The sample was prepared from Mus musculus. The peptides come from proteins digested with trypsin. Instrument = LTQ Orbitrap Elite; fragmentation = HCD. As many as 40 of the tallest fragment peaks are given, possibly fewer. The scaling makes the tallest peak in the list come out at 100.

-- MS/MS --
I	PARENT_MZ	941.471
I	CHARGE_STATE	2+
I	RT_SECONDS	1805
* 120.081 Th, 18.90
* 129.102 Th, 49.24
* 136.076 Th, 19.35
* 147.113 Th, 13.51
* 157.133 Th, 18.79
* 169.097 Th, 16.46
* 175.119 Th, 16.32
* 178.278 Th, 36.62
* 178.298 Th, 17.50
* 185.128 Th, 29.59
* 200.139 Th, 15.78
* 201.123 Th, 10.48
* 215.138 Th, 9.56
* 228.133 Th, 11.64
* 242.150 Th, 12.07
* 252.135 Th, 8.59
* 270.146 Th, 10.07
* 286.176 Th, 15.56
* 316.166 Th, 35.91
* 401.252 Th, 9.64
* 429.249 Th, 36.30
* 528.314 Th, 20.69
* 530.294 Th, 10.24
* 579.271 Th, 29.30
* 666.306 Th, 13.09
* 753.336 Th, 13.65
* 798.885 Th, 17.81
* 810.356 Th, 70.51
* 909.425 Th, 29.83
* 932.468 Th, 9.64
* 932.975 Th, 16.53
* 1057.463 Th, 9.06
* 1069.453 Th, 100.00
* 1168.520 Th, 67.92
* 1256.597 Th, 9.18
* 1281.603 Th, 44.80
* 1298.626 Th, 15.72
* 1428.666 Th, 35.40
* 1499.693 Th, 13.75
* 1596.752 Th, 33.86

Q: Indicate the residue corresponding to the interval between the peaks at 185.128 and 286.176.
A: Observed 101.048, residue mass 101.048, matched to threonine (T).

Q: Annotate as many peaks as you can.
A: y9 (1069.453), y7 (810.356), y10 (1168.520), y11 (1281.603), int. PAFL (429.249), int. PAF (316.166), y12 (1428.666), y14 (1596.752), y8 (909.425), b2 (185.128), y4 (579.271), int. PAFLV (528.314), immonium F (120.081), a2 (157.133), y14++ (798.885), p-H2O++ M+1 (932.975), int. PA (169.097), y1 (175.119), b3 (286.176), y6 (753.336), y5 (666.306), int. TPA (270.146), p-H2O++ (932.468), int. LT (215.138), int. TPA-H2O (252.135)

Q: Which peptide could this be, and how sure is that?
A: ALTPAFLVC[+57.0215]VGSSPFC[+57.0215]R - very strong

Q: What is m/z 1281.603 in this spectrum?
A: The signal at m/z 1281.603 is annotated y11: the last 11 residues (LVCVGSSPFCR), charge 1+.

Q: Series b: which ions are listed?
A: b2 and b3.

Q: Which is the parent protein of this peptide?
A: Tetratricopeptide repeat protein 4 (Ttc4, Q8R3H9), residues 360 to 376.